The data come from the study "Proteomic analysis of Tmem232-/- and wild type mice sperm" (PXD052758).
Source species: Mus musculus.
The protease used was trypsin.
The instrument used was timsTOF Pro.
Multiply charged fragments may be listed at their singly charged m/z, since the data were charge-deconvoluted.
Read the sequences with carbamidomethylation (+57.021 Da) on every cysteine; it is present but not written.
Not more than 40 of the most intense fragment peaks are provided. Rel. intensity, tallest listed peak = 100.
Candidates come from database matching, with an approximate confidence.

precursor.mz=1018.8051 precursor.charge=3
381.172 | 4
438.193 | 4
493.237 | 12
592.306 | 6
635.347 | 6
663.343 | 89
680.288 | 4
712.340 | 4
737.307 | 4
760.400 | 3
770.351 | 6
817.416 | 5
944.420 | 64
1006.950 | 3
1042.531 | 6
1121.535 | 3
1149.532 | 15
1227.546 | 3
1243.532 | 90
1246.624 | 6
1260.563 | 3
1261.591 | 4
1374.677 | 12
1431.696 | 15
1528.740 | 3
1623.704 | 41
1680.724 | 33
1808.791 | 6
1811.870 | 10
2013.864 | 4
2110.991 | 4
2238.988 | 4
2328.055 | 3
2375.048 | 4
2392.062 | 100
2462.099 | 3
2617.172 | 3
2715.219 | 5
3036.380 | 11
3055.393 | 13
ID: GLP(ox)GPPGAPGPQGFQGPPGEP(ox)GEP(ox)GGSGPM(ox)GPR
Conf.: 0.20
Alternatives: GLP(ox)GPPGAPGPQGFQGPPGEP(ox)GEP(ox)GGSGP(ox)MGPR - 0.10; GLP(ox)GPPGAPGPQGFQGPPGEP(ox)GEP(ox)GGSGPMGP(ox)R - 0.05
Localization is not certain.
Explained peaks (first sequence):
381.172 | 4 (n/a)
438.193 | 4 (n/a)
493.237 | 12 (internal P(ox)GPPGA)
592.306 | 6 (b7)
635.347 | 6 (a8)
663.343 | 89 (b8)
680.288 | 4 (n/a)
712.340 | 4 (n/a)
737.307 | 4 (n/a)
760.400 | 3 (b9)
770.351 | 6 (n/a)
817.416 | 5 (b10)
944.420 | 64 (y10)
1006.950 | 3 (y21++)
1042.531 | 6 (b12)
1121.535 | 3 (n/a)
1149.532 | 15 (n/a)
1227.546 | 3 (n/a)
1243.532 | 90 (y13)
1246.624 | 6 (b14)
1260.563 | 3 (y27++)
1261.591 | 4 (n/a)
1374.677 | 12 (b15)
1431.696 | 15 (b16)
1528.740 | 3 (b17)
1623.704 | 41 (y17)
1680.724 | 33 (y18)
1808.791 | 6 (y19)
1811.870 | 10 (b20)
2013.864 | 4 (n/a)
2110.991 | 4 (b23)
2238.988 | 4 (n/a)
2328.055 | 3 (y25-CH4SO)
2375.048 | 4 (y25-NH3)
2392.062 | 100 (y25)
2462.099 | 3 (n/a)
2617.172 | 3 (y28)
2715.219 | 5 (n/a)
3036.380 | 11 (n/a)
3055.393 | 13 (n/a)